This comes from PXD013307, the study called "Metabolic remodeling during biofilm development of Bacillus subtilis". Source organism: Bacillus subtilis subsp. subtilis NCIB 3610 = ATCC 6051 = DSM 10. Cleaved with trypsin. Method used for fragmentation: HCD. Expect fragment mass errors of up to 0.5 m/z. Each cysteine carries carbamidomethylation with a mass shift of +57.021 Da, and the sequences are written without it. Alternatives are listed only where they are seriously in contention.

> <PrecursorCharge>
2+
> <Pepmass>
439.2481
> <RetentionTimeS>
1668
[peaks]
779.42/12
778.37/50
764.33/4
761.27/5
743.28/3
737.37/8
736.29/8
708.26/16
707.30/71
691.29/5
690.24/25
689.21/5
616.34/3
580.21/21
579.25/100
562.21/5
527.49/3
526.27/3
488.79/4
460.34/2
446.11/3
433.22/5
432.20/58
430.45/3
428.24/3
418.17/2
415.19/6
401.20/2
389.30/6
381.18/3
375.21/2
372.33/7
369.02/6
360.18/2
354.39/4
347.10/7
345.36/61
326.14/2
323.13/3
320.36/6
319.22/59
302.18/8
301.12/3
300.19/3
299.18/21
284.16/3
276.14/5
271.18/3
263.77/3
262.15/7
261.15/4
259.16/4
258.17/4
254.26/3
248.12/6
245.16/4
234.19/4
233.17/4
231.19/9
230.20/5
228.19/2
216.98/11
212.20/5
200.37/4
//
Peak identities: y4^2+ (216.98), y2 (262.15), a3 (271.18), b3 (299.18), y3-NH3 (302.18), y3 (319.22), y6-H2O^2+ (345.36), y4-NH3 (415.19), b4-H2O (428.24), y4 (432.20), y4 isotope (433.22), b4 (446.11), y5-NH3 (562.21), y5 (579.25), y5 isotope (580.21), b6 (616.34), y6-NH3 (690.24), y6-NH3 isotope (691.29), y6 (707.30), y6 isotope (708.26), y7 (778.37), y7 isotope (779.42)
What it could be:
1. VAQFLGSR, probability 99%
Modifications: none | Formula: C39H64N12O11 | Bonds covered: 6 of 7 | Measured neutral mass: 876.482 Da | Residues the ladder does not order: S7-R8